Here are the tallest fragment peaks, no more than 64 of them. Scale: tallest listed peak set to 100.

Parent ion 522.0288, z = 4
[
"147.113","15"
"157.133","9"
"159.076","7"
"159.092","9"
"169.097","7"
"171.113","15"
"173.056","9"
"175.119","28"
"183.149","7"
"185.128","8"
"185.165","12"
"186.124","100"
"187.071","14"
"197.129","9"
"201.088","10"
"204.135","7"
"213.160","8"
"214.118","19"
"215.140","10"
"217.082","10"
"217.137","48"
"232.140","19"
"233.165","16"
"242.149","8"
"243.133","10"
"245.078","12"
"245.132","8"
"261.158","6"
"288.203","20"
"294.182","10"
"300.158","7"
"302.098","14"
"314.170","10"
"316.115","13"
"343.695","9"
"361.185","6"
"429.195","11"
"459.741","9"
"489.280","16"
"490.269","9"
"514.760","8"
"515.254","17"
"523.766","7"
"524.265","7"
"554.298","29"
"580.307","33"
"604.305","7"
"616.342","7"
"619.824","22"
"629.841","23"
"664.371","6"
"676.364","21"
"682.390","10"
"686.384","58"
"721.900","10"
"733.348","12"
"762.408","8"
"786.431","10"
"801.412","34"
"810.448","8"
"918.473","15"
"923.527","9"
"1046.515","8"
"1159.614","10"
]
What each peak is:
mz,ion
175.119,y1
232.140,y2
361.185,y3
489.280,y4
604.305,y5
733.348,y6
918.473,y7
459.741,y7²⁺
1046.515,y8
523.766,y8²⁺
1159.614,y9
580.307,y9²⁺
629.841,y10²⁺
686.384,y11²⁺
721.900,y12²⁺
786.431,y13²⁺
514.760,y8-H2O²⁺
515.254,y8-NH3²⁺
302.098,int. GDE
314.170,int. IEA
524.265,y8²⁺ isotope
Peptide candidates: {"VGDEIEALVLQK[Carbamidomethyl]EDKEGR": "fairly high"}
Chemical formula: C88H149N25O33
Calculated monoisotopic mass: 2084.0750 Da
Precursor mass error: +5.3 ppm
Share of listed intensity explained: 34%
Bond coverage: 13 of 17
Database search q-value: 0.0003
Protein's organism: Streptomyces peucetius
Measured neutral mass: 2084.086 Da
Residues whose order the peaks leave open: V1-I5

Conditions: This one is from Streptomyces peucetius subsp. caesius. Protease: trypsin. The fragmentation method was HCD, and the measurements were made on Q Exactive HF.